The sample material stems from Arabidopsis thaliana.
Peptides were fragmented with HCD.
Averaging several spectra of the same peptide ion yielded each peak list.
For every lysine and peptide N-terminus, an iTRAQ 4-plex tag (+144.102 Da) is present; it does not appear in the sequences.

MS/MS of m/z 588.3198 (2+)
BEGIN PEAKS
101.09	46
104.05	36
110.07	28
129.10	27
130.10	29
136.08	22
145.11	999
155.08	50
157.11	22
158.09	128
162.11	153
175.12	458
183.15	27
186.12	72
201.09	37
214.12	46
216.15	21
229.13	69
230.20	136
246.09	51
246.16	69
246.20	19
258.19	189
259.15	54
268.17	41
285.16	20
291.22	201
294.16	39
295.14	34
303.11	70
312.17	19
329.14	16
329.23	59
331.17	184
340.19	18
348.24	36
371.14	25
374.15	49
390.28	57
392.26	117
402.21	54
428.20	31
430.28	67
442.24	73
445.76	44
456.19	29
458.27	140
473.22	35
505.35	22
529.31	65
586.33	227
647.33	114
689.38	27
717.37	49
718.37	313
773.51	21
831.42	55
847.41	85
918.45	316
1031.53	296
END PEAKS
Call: LAEAGMNVAR
Chance of being right: 99%
Calculated mass: 1174.6250 Da
Peak assignments:
BEGIN PEAKS
101.09	46 "unassigned"
104.05	36 "immonium M"
110.07	28 "unassigned"
129.10	27 "unassigned"
130.10	29 "unassigned"
136.08	22 "unassigned"
145.11	999 "whole tag"
155.08	50 "unassigned"
157.11	22 "y1-H2O"
158.09	128 "y1-NH3"
162.11	153 "unassigned"
175.12	458 "y1"
183.15	27 "unassigned"
186.12	72 "int NV-CO"
201.09	37 "int AE"
214.12	46 "int NV"
216.15	21 "unassigned"
229.13	69 "y2-NH3"
230.20	136 "a1"
246.09	51 "int MN"
246.16	69 "y2"
246.20	19 "unassigned"
258.19	189 "b1"
259.15	54 "unassigned"
268.17	41 "unassigned"
285.16	20 "int NVA"
291.22	201 "unassigned"
294.16	39 "unassigned"
295.14	34 "unassigned"
303.11	70 "int GMN"
312.17	19 "unassigned"
329.14	16 "unassigned"
329.23	59 "b2"
331.17	184 "unassigned"
340.19	18 "unassigned"
348.24	36 "unassigned"
371.14	25 "unassigned"
374.15	49 "int AGMN"
390.28	57 "unassigned"
392.26	117 "unassigned"
402.21	54 "unassigned"
428.20	31 "unassigned"
430.28	67 "a3"
442.24	73 "y4-NH3"
445.76	44 "unassigned"
456.19	29 "unassigned"
458.27	140 "b3"
473.22	35 "unassigned"
505.35	22 "unassigned"
529.31	65 "b4"
586.33	227 "b5"
647.33	114 "y6"
689.38	27 "a6"
717.37	49 "b6"
718.37	313 "y7"
773.51	21 "unassigned"
831.42	55 "b7"
847.41	85 "y8"
918.45	316 "y9"
1031.53	296 "unassigned"
END PEAKS